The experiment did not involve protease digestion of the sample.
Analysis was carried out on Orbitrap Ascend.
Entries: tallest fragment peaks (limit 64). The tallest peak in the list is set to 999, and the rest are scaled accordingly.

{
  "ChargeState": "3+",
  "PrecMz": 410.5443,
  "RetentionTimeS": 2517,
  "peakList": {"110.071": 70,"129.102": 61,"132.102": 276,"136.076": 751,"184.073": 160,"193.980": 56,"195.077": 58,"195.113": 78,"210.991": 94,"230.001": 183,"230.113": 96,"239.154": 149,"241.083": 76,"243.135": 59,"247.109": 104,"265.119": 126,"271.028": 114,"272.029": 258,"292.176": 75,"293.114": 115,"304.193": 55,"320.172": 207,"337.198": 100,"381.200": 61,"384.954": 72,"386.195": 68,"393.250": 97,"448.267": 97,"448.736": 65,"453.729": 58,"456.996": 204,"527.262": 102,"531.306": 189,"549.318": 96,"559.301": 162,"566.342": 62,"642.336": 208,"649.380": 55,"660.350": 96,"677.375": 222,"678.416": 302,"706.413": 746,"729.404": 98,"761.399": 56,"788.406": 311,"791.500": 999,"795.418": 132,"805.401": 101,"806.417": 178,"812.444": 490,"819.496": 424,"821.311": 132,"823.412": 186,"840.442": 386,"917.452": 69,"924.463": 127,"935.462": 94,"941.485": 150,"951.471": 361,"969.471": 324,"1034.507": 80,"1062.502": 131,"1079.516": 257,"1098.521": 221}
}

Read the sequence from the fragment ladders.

Precursor m/z = 410.5443, charge = 3+, neutral mass = 1228.611 Da.

The b ladder begins at 1.007 (a proton) and is read from the N-terminus:
b2 320.172: +319.165 = a gap consistent with R + Y
b3 448.267: +128.095 = K
b4 549.318: +101.051 = T
b5 677.375: +128.057 = Q
b6 840.442: +163.067 = Y
b7 969.471: +129.029 = E
b8 1098.521: +129.050 = E
Gap between the last b ion and the whole peptide (MH+, less water): 113.09 = L/I

The steps fix {319.165}KTQYEEL, where a mass stands for residues that they leave open. Mass does not tell L from I, so L stands for either.

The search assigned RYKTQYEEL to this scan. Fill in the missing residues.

RY weighs 319.164, for the gap of 319.165.
The whole peptide comes to 1228.609 Da, against 1228.611 measured.

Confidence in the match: 99%
Ions assigned: y(1) 132.102, Y immonium 136.076, y(2)-H2O 243.135, a(2) 292.176, b(2) 320.172, b(3) 448.267, b(4)-H2O 531.306, b(4) 549.318, a(5) 649.380, b(5)-NH3 660.350, b(5) 677.375, a(6) 812.444, b(6)-NH3 823.412, b(6) 840.442, a(7) 941.485, b(7)-H2O 951.471, b(7) 969.471, b(8) 1098.521